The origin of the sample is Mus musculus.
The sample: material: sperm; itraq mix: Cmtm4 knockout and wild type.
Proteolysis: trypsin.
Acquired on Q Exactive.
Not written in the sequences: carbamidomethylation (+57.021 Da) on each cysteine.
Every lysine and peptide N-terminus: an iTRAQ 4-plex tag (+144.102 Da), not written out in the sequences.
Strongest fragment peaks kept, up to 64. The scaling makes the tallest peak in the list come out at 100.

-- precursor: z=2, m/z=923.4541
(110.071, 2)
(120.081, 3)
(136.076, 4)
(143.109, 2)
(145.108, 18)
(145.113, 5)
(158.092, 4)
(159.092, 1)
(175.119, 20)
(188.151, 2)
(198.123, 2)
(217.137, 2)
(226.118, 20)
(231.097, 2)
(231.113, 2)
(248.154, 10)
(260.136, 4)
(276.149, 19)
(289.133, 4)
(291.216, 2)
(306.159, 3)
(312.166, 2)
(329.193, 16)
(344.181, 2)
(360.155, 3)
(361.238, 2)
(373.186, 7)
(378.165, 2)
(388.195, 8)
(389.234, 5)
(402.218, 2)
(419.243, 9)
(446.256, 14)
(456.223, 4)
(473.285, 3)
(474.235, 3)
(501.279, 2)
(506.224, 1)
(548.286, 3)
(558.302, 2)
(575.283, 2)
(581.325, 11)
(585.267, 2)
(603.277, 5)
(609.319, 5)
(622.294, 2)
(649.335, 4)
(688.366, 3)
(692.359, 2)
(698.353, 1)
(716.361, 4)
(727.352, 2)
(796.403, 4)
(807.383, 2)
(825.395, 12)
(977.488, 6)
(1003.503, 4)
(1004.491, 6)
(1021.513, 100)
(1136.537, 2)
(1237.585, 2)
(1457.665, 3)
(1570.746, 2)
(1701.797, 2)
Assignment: MLGYTDPQFTELMR
Posterior probability: 99%
Other contenders: nothing close
Modifications: only the fixed ones
Calculated mass: 1844.8923 Da
Mass error: +0.7 ppm
Matched intensity: 81%
Backbone bonds with an ion: 12 of 13
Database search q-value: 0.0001
Cleavage: one end was not made by the enzyme
Residues the ladder does not order: P7-Q8
Fragment ions: 120.081 [imm. F], 136.076 [imm. Y], 145.108 [cleaved tag], 158.092 [y1-NH3], 175.119 [y1], 198.123 [int. PQ-CO], 226.118 [int. PQ], 231.097 [int. TE], 248.154 [a1], 276.149 [b1], 289.133 [y2-NH3], 306.159 [y2], 344.181 [int. TEL], 360.155 [int. FTE-H2O], 361.238 [a2], 373.186 [int. PQF], 378.165 [int. FTE], 389.234 [b2], 402.218 [y3-NH3], 419.243 [y3], 446.256 [b3], 474.235 [int. PQFT], 506.224 [int. QFTE], 548.286 [y4], 581.325 [a4], 603.277 [int. PQFTE], 609.319 [b4], 649.335 [y5], 692.359 [b5-H2O], 716.361 [int. PQFTEL], 796.403 [y6], 807.383 [b6-H2O], 825.395 [b6], 1003.503 [y8-H2O], 1004.491 [y8-NH3], 1021.513 [y8], 1136.537 [y9], 1237.585 [y10], 1457.665 [y12], 1570.746 [y13]